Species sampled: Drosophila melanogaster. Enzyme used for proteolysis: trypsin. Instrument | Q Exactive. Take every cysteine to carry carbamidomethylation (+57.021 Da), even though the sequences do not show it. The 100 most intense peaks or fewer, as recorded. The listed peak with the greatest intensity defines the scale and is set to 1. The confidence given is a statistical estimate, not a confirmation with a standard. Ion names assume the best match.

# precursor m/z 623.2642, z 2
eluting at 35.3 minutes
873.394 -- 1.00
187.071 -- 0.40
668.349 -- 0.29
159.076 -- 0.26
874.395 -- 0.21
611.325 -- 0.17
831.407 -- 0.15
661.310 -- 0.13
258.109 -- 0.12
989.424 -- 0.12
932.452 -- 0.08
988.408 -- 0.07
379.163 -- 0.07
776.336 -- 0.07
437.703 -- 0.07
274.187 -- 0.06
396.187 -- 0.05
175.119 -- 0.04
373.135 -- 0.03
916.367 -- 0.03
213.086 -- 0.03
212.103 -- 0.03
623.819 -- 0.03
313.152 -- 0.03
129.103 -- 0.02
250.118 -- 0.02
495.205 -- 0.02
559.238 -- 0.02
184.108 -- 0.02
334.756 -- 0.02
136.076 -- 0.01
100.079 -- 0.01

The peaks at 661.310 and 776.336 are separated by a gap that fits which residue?
With a residue mass of 115.027, aspartate (D) matches the gap of 115.026.

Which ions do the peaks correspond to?
175.119 y(1), 274.187 y(2), 661.310 y(5), 776.336 y(6), 873.394 y(7), 988.408 y(8), 187.071 b(2), 258.109 b(3), 373.135 b(4), 159.076 a(2), 213.086 int. DP, 874.395 y(7) isotope

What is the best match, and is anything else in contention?
DAADPDEEEVR
Est. probability: 99%
Not ruled out: none found